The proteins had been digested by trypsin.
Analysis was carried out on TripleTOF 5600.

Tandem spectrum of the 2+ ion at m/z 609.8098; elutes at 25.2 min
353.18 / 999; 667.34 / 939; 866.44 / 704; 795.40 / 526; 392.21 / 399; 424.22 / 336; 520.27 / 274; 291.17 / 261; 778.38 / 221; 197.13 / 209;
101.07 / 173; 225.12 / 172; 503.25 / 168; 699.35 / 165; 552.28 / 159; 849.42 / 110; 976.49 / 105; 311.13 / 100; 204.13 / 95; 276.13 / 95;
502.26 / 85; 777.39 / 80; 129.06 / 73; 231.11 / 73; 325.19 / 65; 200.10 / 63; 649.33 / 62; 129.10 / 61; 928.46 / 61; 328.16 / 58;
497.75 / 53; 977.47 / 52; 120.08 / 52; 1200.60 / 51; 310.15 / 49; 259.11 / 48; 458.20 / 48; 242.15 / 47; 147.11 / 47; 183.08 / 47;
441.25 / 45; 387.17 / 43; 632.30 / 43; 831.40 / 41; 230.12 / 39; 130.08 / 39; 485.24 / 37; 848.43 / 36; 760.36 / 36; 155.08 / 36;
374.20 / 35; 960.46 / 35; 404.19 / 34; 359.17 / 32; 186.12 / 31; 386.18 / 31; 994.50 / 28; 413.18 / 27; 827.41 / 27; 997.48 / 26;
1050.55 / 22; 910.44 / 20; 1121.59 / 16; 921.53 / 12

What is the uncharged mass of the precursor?
That works out to 1217.605 Da: (m/z − 1.00728) × 2.

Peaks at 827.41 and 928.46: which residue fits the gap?
For a gap of 101.05, the match is threonine (T), with residue mass 101.05.

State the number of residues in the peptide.
11 residues long.

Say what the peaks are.
147.11 -> y(1) | 204.13 -> y(2) | 291.17 -> y(3) | 392.21 -> y(4) | 520.27 -> y(5) | 667.34 -> y(6) | 795.40 -> y(7) | 866.44 -> y(8) | 994.50 -> y(9) | 497.75 -> y(9)++ | 225.12 -> b(2) | 353.18 -> b(3) | 424.22 -> b(4) | 552.28 -> b(5) | 699.35 -> b(6) | 827.41 -> b(7) | 928.46 -> b(8) | 130.08 -> y(1)-NH3 | 186.12 -> y(2)-H2O | 374.20 -> y(4)-H2O | 502.26 -> y(5)-H2O | 503.25 -> y(5)-NH3 | 649.33 -> y(6)-H2O | 777.39 -> y(7)-H2O | 778.38 -> y(7)-NH3 | 848.43 -> y(8)-H2O | 849.42 -> y(8)-NH3 | 976.49 -> y(9)-H2O | 977.47 -> y(9)-NH3 | 910.44 -> b(8)-H2O | 997.48 -> b(9)-H2O | 197.13 -> a(2) | 325.19 -> a(3) | 200.10 -> int QA | 242.15 -> int IQ | 276.13 -> int QF | 328.16 -> int QAQ | 404.19 -> int QFQ | 441.25 -> int IQAQ | 101.07 -> imm. Q | 120.08 -> imm. F

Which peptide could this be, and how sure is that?
[-17.0265]-QIQAQFQTSGK
P(correct): 99%

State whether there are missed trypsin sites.
There are none.

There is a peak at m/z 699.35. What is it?
m/z 699.35 is identified as b(6), representing the first 6 residues (QIQAQF), charge 1+.